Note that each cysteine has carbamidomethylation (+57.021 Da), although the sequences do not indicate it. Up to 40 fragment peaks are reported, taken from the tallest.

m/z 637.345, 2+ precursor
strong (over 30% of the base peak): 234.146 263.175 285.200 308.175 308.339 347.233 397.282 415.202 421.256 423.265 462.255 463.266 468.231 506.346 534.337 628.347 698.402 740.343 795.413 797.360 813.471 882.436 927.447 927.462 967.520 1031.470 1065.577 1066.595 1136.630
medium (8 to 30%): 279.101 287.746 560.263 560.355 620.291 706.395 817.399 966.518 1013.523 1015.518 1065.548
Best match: HAVIIYDDLSK
Estimated probability: 99%
Not ruled out: none close
Molecular formula: C58H92N14O18; Theoretical neutral mass: 1272.6714 Da; Matched intensity: 49%; Cleavages seen: 8 of 10; Source protein: ATP synthase subunit alpha (atpA, Q96550); Protein positions: 326-336
Peak assignments: 234.146 y2+, 347.233 y3+, 462.255 y4+, 740.343 y6+, 966.518 y8+, 1065.577 y9+, 1136.630 y10+, 308.175 b3+, 421.256 b4+, 534.337 b5+, 927.462 b8+, 560.263 y5-NH3+, 506.346 a5+, 628.347 parent-H2O++, 279.101 int(YD), 397.282 int(AVII)

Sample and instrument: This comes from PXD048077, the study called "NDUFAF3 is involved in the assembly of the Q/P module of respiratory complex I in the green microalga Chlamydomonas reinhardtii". Species of origin: Chlamydomonas reinhardtii. Experimental condition: material: purified mitochondria; extract: immunoprecipitation eluate. Proteolysis was carried out with trypsin. The mass spectrometer was Q Exactive.